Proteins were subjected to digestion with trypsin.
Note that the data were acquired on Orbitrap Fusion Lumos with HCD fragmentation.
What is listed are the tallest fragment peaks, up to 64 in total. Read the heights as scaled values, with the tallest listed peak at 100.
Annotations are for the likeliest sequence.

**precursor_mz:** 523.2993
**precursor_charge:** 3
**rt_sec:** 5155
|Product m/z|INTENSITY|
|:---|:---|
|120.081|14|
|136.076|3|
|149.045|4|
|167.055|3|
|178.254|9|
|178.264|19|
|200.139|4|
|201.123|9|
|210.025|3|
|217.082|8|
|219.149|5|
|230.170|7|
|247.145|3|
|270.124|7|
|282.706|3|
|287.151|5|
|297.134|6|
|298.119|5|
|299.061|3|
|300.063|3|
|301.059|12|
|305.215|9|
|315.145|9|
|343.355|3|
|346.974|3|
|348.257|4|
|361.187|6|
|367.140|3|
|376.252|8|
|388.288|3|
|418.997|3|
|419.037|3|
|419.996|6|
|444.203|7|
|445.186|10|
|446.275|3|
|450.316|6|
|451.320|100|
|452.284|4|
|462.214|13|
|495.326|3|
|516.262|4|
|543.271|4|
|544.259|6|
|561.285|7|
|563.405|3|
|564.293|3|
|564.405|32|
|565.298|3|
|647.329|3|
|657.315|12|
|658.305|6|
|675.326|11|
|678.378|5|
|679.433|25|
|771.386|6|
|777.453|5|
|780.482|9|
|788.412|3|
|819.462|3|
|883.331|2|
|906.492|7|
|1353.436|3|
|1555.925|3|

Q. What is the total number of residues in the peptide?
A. 10 residues.

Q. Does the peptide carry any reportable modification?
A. Yes, this peptide has a TMTpro tag on K10.

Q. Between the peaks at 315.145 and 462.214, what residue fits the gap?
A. The match is phenylalanine (F): gap 147.069, residue mass 147.068.

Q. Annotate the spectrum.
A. 120.081 (F immonium), 217.082 (int. TD), 219.149 (int. FV-CO), 247.145 (int. FV), 282.706 (y2++), 287.151 (a2), 297.134 (b2-H2O), 298.119 (b2-NH3), 305.215 (tag ion), 315.145 (b2), 361.187 (int. FVN), 444.203 (b3-H2O), 445.186 (b3-NH3), 451.320 (y1), 462.214 (b3), 543.271 (b4-H2O), 544.259 (b4-NH3), 561.285 (b4), 564.405 (y2), 647.329 (a5), 657.315 (b5-H2O), 658.305 (b5-NH3), 675.326 (b5), 679.433 (y3), 771.386 (b6-NH3), 780.482 (y4), 788.412 (b6)

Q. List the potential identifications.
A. QWFVNITDIK[TMTpro]
Match probability: 99%